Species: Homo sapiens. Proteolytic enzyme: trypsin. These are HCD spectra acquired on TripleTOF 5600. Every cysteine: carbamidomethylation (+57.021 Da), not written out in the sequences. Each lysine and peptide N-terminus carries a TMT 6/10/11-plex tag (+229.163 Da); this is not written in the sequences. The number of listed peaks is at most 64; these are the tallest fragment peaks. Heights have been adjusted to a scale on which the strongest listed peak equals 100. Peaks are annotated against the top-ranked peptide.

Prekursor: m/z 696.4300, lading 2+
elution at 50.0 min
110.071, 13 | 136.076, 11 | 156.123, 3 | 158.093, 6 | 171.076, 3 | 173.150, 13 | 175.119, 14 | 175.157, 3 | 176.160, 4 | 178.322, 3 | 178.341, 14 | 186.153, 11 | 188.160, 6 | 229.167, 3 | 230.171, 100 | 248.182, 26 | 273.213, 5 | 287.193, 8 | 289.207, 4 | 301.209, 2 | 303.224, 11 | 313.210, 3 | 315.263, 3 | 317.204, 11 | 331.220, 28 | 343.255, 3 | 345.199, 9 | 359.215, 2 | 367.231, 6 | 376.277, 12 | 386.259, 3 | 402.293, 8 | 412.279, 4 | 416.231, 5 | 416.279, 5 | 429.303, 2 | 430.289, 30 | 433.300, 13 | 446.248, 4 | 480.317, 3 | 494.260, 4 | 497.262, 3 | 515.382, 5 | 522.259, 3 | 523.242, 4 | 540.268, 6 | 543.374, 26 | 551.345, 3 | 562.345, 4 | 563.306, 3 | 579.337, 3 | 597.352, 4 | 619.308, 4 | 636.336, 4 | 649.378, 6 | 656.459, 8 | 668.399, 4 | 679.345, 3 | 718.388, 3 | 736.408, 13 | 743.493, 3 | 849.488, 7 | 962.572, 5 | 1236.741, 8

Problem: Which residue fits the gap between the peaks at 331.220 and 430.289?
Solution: Observed difference: 99.069. Matching residue: valine (V). Residue mass: 99.068.

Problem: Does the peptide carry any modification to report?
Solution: None.

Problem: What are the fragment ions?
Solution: y(1) +K at 376.277, y(2) +G at 433.300, y(3) +E at 562.345, y(4) +S at 649.378, y(5) +S at 736.408, y(6) +I at 849.488, y(7) +L at 962.572, b(1) +T at 331.220, b(2) +V at 430.289, b(3) +L at 543.374, b(4) +I at 656.459, b(5) +S at 743.493, y(2)-NH3 at 416.279, b(2)-H2O at 412.279, a(1) at 303.224, a(2) at 402.293, a(3) at 515.382, intact tag at 230.171

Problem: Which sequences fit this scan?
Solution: TVLISSEGK
ID confidence: 99%

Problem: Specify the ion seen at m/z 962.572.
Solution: m/z 962.572 is labelled y(7), which refers to the last 7 residues (LISSEGK), charge 1+.